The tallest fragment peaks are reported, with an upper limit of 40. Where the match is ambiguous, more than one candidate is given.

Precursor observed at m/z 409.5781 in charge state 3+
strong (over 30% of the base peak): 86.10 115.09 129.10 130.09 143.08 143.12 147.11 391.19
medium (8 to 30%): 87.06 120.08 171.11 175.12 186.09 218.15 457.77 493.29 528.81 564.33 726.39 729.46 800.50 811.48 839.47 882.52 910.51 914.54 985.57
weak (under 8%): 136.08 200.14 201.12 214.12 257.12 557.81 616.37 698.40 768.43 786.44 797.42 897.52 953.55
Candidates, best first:
  VAAANALRELAK (almost certain, 99%)
Mods: none
Monoisotopic mass: 1225.7143 Da
Matched intensity: 69%
Bonds covered: 9 of 11
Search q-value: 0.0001
Fragment matches:
ion	m/z
y1 +K	147.11
y2 +A	218.15
y5 +REL	616.37
y6 +L	729.46
y7 +A	800.50
y8 +N	914.54
y8++	457.77
y9 +A	985.57
y9++	493.29
y10++ +A	528.81
y11++ +A	564.33
b2 +VA	171.11
y1-H2O	129.10
y1-NH3	130.09
y2-H2O	200.14
y2-NH3	201.12
a2	143.12
internal-AA-CO	115.09
internal-AA	143.08
internal-AN	186.09
internal-AAA	214.12
internal-AAN	257.12
imm. L/I	86.10
imm. N	87.06

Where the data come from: Digestion: trypsin. Note that the data were acquired on Q Exactive with HCD fragmentation.